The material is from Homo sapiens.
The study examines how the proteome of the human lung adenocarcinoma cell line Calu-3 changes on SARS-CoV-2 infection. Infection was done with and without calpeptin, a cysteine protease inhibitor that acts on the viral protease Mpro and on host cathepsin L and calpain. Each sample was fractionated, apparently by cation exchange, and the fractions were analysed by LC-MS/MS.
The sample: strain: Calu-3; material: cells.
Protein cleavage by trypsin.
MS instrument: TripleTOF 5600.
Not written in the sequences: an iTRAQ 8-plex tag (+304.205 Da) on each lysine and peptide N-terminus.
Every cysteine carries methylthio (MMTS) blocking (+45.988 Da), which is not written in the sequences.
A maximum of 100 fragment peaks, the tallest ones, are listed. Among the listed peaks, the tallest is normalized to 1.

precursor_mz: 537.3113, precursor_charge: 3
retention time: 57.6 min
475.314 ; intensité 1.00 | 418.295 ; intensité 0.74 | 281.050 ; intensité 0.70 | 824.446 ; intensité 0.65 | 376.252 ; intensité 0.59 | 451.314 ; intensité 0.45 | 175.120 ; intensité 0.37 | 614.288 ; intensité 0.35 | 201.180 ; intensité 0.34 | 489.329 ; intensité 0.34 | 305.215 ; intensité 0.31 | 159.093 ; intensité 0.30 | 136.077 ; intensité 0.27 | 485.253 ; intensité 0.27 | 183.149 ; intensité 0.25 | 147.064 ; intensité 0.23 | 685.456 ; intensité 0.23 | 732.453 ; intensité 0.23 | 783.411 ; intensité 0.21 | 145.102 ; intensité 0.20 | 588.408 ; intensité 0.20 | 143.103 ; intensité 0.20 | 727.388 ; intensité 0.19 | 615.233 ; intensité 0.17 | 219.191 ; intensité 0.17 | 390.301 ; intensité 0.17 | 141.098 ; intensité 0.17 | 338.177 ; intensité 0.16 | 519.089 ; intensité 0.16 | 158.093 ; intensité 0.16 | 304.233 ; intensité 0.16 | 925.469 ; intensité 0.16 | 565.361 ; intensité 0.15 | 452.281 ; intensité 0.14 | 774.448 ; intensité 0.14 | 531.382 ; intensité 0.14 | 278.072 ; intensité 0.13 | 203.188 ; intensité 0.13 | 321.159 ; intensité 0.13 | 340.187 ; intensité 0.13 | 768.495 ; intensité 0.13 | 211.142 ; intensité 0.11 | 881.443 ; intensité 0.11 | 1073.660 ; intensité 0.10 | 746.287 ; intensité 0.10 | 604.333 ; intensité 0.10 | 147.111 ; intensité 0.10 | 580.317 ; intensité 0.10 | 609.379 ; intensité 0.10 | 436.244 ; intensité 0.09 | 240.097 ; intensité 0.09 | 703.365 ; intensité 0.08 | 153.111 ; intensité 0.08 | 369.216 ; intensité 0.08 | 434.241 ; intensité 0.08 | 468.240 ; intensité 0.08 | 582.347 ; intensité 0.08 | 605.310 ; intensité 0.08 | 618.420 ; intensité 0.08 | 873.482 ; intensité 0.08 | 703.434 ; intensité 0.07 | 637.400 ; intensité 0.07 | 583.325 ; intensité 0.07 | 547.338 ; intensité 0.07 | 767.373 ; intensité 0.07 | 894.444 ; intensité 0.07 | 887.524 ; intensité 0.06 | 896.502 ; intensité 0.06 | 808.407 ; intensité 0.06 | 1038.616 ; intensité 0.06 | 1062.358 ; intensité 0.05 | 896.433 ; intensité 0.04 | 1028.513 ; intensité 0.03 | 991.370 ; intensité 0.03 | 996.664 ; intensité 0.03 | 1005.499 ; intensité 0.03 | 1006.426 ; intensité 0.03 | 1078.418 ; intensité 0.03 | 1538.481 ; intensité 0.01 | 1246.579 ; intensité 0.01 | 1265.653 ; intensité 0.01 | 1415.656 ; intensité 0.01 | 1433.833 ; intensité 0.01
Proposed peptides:
* IGPITPLEFYR	99%
Elemental formula: C70[13C]7H120N17[15N]O19
Calculated monoisotopic mass: 1608.9182 Da
Bonds covered: 9 of 10
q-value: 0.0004
Measured neutral mass: 1608.912 Da
Residues whose order the peaks leave open: P3-I4
Fragment ions: 136.077 (immonium Y) | 158.093 (y1-NH3) | 175.120 (y1) | 321.159 (y2-NH3) | 338.177 (y2) | 340.187 (internal PLE) | 390.301 (a1) | 418.295 (b1) | 475.314 (b2) | 485.253 (y3) | 614.288 (y4) | 685.456 (b4) | 727.388 (y5) | 768.495 (b5-H2O) | 824.446 (y6) | 925.469 (y7)